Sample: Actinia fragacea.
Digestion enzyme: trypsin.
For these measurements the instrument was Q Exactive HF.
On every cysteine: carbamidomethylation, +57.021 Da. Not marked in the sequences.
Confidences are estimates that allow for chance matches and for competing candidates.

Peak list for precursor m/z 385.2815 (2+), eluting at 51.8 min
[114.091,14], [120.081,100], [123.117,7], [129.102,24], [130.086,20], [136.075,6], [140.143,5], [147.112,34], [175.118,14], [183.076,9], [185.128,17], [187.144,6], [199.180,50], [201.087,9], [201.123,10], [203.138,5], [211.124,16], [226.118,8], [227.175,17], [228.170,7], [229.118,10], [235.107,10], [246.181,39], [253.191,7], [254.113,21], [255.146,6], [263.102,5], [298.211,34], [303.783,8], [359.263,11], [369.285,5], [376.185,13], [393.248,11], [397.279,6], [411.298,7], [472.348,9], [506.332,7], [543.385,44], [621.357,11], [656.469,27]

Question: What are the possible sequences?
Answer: LLALIVK [very likely, 95%]

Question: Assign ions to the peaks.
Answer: 129.10: y1-18 | 130.09: y1-17 | 147.11: y1 | 185.13: internal LA | 199.18: a2 | 227.18: b2 | 228.17: y2-18 | 246.18: y2 | 298.21: b3 | 359.26: y3 | 397.28: internal ALIV | 411.30: b4 | 472.35: y4 | 543.39: y5 | 656.47: y6